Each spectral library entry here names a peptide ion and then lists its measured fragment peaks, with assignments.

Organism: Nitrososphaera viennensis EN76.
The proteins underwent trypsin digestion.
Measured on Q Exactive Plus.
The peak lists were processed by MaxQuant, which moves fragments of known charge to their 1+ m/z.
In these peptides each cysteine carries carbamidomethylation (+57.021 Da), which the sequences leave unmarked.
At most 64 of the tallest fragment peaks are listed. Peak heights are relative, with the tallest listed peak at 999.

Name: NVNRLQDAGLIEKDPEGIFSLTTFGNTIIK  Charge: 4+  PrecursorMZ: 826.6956
235.108  67 = internal-FS
240.134  46
249.123  46 = internal-TF
260.196  175 = y2
272.171  233
284.126  55 = internal-PEG
284.160  53
330.179  37
368.195  27
369.213  28
397.211  27 = internal-PEGI
405.146  28
420.190  48 = internal-TFGN
470.171  28
474.330  62 = y4
484.748  47 = b9²⁺
486.304  223
488.182  27
598.328  35
601.263  33
640.340  87
645.393  675 = y6
725.408  52 = b6
751.357  26
769.371  179
792.463  766 = y7
840.429  324 = b7
859.987  53
874.439  40
893.512  811 = y8
894.992  61
897.456  55
911.468  97 = b8
925.469  271 = b17²⁺
930.516  56
931.011  193
958.529  52
969.496  127
976.543  35 = y9-H2O
983.016  108
985.468  34
992.490  62
994.554  999 = y9
996.542  56
1020.546  34
1054.554  34
1056.045  47
1081.572  494 = b10
1083.566  34
1099.053  47 = b20²⁺
1107.646  51 = y10
1116.581  34
1132.571  33
1194.663  767 = b11
1323.699  472 = b12
1350.697  53
1520.505  34
1566.829  354 = b14
1850.948  500
1934.979  290
1963.039  423 = b18
1973.099  104
2179.111  455 = b20-H2O
2198.122  93
Confidence: 99%

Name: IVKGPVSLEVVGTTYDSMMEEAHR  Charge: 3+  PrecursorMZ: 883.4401
185.091  28
185.165  357 = a2
201.123  89 = internal-SL
213.159  158 = b2
228.171  103 = internal-VK
237.123  66
240.134  30
242.113  66
312.180  253 = y2
323.172  26
330.167  76 = internal-SLE
341.181  50 = internal-GPVS
380.145  26 = internal-TYD
382.246  116 = internal-VKGP
383.214  236 = y3
386.674  58 = y6²⁺
398.277  121 = b4
429.233  83 = internal-VSLE
469.279  27
495.708  63 = y8²⁺
511.815  78 = b10²⁺
512.255  259 = y4
526.285  48 = internal-PVSLE
553.226  30 = y9²⁺
576.326  42
582.359  55
583.306  62
594.396  92 = b6
625.358  71 = internal-PVSLEV
641.300  355 = y5
681.430  66 = b7
682.378  153
685.281  30 = y11²⁺
711.402  179
772.341  618 = y6
781.448  50
782.466  54
794.509  80 = b8
810.471  304
813.055  40
903.383  324 = y7
909.538  151
923.556  522 = b9
966.567  47
990.412  717 = y8
1022.627  339 = b10
1067.612  44
1105.442  938 = y9
1121.686  160 = b11
1178.705  57 = b12
1268.502  814 = y10
1369.551  327 = y11
1470.607  132 = y12
1509.610  138 = y13-H2O
1527.620  999 = y13
1529.606  113
1626.695  426 = y14
1628.689  74
1725.766  29 = y15
1726.755  61
1765.949  410
1855.789  38
2308.072  164 = y21
2436.149  243 = y22
Confidence: 99%